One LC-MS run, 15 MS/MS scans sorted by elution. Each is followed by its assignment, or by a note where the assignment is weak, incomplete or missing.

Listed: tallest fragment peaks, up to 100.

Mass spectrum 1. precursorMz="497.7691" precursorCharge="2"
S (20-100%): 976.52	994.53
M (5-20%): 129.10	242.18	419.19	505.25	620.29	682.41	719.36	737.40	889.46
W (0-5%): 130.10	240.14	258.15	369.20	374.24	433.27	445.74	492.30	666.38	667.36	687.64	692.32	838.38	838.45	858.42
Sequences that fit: no peptide assigned
Measured neutral mass: 993.524 Da

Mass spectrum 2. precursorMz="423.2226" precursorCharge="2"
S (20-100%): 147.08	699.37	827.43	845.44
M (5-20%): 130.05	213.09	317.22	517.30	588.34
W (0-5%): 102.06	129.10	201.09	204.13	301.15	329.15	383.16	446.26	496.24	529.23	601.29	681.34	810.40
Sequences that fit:
1) EAEQALGK (35%)
2) AEQEAVAK (5%)
More than one sequence is compatible with the scan.
Measured neutral mass: 844.431 Da
Explained peaks (first sequence): y(7)-NH3+ = 699.37 | precursor+ = 845.44 | y(3)+ = 317.22 | y(2)+ = 204.13 | internal AEQ = 329.15 | y(1)-H2O+ = 129.10 | b(5)+ = 529.23 | b(2)+ = 201.09 | a(1)+ = 102.06

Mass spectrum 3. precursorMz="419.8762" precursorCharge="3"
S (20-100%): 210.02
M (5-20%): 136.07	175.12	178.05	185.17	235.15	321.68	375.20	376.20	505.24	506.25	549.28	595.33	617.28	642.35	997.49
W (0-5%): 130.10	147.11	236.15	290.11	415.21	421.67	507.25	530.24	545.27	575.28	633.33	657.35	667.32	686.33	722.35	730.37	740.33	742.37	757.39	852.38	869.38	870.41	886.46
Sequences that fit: none found
Measured neutral mass: 1256.607 Da

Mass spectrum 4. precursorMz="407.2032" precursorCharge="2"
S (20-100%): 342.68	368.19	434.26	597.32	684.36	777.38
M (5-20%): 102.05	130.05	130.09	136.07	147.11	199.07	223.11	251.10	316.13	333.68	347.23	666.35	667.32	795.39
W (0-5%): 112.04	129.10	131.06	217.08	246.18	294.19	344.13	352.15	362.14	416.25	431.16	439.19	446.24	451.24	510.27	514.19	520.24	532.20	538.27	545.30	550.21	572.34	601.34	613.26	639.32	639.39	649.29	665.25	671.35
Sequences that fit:
1) [+42.0106]-SSYSTVK (98%)
Calculated mass: 812.3916 Da
Precursor error: +0.3 ppm
Matched intensity: 64%
Backbone bonds with an ion: 6 of 6
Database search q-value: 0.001
Measured neutral mass: 812.392 Da
Explained peaks: y(6)+ = 684.36 | y(4)+ = 434.26 | y(5)+ = 597.32 | y(6)++ = 342.68 | b(1)+ = 130.05 | y(1)+ = 147.11 | internal SY-CO = 223.11 | a(1)+ = 102.05 | immonium Y = 136.07 | b(2)-H2O+ = 199.07 | internal SY = 251.10 | y(6)-NH3+ = 667.32 | y(1)-NH3+ = 130.09 | y(6)-H2O++ = 333.68 | y(3)+ = 347.23 | y(6)-H2O+ = 666.35 | y(1)-H2O+ = 129.10 | b(6)-H2O+ = 649.29 | y(2)+ = 246.18 | a(3)+ = 352.15 | b(3)-H2O+ = 362.14 | y(4)-H2O+ = 416.25 | b(2)+ = 217.08 | b(5)-H2O+ = 550.21

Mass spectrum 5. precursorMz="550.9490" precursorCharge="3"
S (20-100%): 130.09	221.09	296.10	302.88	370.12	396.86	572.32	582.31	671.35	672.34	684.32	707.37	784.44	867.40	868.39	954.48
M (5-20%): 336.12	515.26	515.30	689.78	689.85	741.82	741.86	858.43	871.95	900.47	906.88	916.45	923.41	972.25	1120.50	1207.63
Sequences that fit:
1) RATGEVGIC[+57.0215]PSNYVK (90%)
Calculated mass: 1649.8195 Da
Precursor error: +3.4 ppm
Matched intensity: 36%
Backbone bonds with an ion: 4 of 14
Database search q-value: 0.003
Measured neutral mass: 1649.825 Da
Explained peaks: b(8)+ = 784.44 | y(6)+ = 707.37 | b(7)+ = 671.35 | y(7)+ = 867.40 | b(5)+ = 515.26

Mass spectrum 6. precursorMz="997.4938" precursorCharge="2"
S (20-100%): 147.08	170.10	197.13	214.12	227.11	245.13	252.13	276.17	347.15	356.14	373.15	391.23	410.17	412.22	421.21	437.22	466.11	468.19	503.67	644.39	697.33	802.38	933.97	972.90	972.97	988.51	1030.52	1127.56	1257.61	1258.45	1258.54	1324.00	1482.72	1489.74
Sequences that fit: no confident match
Measured neutral mass: 1992.973 Da

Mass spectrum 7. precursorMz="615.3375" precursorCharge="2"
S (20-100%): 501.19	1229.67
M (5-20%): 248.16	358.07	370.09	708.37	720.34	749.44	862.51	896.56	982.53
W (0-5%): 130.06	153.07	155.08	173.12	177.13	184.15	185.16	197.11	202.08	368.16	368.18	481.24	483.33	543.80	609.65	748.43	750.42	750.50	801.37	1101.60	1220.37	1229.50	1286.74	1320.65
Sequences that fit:
1) [+42.0106]-TSHLSTSILTK (35%)
Measured neutral mass: 1228.660 Da
Explained peaks: precursor+ = 1229.67 | y(2)+ = 248.16 | y(7)+ = 749.44 | y(8)+ = 862.51 | b(9)+ = 982.53 | b(3)+ = 368.16 | b(4)+ = 481.24 | y(10)++ = 543.80

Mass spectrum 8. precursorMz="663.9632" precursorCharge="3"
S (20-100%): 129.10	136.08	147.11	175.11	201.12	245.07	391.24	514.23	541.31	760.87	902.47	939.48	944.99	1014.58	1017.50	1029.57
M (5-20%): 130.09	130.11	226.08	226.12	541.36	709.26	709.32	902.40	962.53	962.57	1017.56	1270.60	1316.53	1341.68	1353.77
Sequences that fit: not identified
Measured neutral mass: 1988.868 Da

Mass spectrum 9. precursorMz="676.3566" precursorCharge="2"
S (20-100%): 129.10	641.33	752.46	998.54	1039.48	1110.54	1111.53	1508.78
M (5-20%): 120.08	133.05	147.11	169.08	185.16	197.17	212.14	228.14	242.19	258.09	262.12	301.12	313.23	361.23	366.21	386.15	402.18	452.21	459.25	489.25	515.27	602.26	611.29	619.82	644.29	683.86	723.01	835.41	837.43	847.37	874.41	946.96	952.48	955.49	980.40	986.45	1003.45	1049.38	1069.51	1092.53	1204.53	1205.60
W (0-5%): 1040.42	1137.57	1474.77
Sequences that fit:
1) LKASDFDVDLTK (85%)
Calculated mass: 1350.7031 Da
Precursor error: -3.3 ppm
Matched intensity: 40%
Backbone bonds with an ion: 6 of 11
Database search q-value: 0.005
Measured neutral mass: 1350.699 Da
Explained peaks: y(10)+ = 1110.54 | y(1)-H2O+ = 129.10 | y(9)+ = 1039.48 | b(2)+ = 242.19 | y(11)++ = 619.82 | y(7)+ = 837.43 | y(1)+ = 147.11 | b(3)+ = 313.23 | immonium F = 120.08 | y(4)-NH3+ = 459.25 | y(8)+ = 952.48 | y(10)-H2O+ = 1092.53 | b(11)+ = 1205.60

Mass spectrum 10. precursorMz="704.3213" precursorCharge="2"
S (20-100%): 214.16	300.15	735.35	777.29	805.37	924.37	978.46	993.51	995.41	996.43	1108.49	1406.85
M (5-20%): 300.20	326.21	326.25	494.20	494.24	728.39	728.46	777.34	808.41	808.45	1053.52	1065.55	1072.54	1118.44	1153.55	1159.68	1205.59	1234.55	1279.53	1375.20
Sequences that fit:
1) DAILAFDGDDEAR (90%)
Calculated mass: 1406.6314 Da
Precursor error: -2.4 ppm
Matched intensity: 33%
Backbone bonds with an ion: 4 of 12
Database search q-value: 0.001
Measured neutral mass: 1406.628 Da
Explained peaks: y(10)+ = 1108.49 | y(8)+ = 924.37 | b(3)+ = 300.15 | y(7)+ = 777.29 | y(9)+ = 995.41

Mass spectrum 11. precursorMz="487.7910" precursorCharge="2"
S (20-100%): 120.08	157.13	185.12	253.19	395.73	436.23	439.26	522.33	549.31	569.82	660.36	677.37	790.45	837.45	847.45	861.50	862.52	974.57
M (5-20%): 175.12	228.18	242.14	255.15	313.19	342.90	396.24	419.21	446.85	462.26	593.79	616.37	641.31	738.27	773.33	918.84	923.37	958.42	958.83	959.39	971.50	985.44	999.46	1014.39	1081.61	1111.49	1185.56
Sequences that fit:
1) LAIQIFNR (95%)
Calculated mass: 973.5709 Da
Precursor error: -3.5 ppm
Matched intensity: 57%
Backbone bonds with an ion: 6 of 7
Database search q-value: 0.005
Measured neutral mass: 973.567 Da
Explained peaks: y(5)+ = 677.37 | y(4)+ = 549.31 | y(6)+ = 790.45 | y(3)+ = 436.23 | precursor+ = 974.57 | y(6)++ = 395.73 | a(2)+ = 157.13 | y(7)+ = 861.50 | immonium F = 120.08 | b(2)+ = 185.12 | b(5)-NH3+ = 522.33 | y(1)+ = 175.12 | y(3)-NH3+ = 419.21

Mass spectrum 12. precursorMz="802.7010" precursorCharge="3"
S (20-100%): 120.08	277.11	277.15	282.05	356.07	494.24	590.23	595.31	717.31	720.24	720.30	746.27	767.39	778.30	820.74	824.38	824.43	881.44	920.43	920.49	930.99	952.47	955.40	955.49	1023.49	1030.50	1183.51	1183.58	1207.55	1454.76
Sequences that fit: none found
Measured neutral mass: 2405.081 Da

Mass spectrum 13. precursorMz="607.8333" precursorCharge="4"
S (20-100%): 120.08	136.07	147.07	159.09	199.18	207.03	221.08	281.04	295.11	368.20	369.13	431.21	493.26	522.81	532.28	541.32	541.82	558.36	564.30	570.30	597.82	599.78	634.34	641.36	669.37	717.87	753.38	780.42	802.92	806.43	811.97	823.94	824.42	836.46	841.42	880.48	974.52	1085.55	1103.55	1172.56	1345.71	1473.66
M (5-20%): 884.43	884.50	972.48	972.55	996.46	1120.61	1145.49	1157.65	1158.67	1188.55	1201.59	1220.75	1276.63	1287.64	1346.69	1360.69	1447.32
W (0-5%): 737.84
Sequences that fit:
1) LRDANVISTIEIMNLC[+57.0215]GVGKPK (80%)
Measured neutral mass: 2427.304 Da
Explained peaks: b(5)+ = 570.30 | b(6)+ = 669.37 | y(15)++ = 823.94 | b(3)-NH3+ = 368.20 | b(11)-H2O++ = 597.82 | y(14)++ = 780.42 | y(16)++ = 880.48 | y(12)+ = 1345.71 | y(9)+ = 972.55

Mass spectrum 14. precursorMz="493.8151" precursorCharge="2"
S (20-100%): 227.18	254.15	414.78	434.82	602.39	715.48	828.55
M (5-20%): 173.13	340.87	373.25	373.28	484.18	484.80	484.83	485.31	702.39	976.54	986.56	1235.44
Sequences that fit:
1) GTLLQTILK (90%)
Calculated mass: 985.6172 Da
Precursor error: -1.6 ppm
Matched intensity: 69%
Backbone bonds with an ion: 4 of 8
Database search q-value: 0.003
Measured neutral mass: 985.616 Da
Explained peaks: y(6)+ = 715.48 | y(5)+ = 602.39 | b(3)-H2O+ = 254.15 | y(7)+ = 828.55 | y(7)++ = 414.78 | internal LL = 227.18 | precursor-NH3++ = 485.31 | y(3)+ = 373.28

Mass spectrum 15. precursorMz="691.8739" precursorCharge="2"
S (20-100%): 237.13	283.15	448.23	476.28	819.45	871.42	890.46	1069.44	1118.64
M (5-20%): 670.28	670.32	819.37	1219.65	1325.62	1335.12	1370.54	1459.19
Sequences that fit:
1) TYSLVTELIDTK (85%)
Calculated mass: 1381.7341 Da
Precursor error: -0.6 ppm
Matched intensity: 54%
Backbone bonds with an ion: 3 of 11
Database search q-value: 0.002
Measured neutral mass: 1381.733 Da
Explained peaks: a(2)+ = 237.13 | y(7)+ = 819.45 | y(10)+ = 1118.64 | y(4)+ = 476.28

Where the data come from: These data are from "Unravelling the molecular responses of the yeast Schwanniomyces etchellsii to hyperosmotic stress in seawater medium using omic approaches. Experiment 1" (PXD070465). Conditions of this sample: organism: Schwanniomyces etchellsii; strain: CECT 11406; material: yeast cells. Digestion was done with trypsin. Source instrument: TripleTOF 6600+.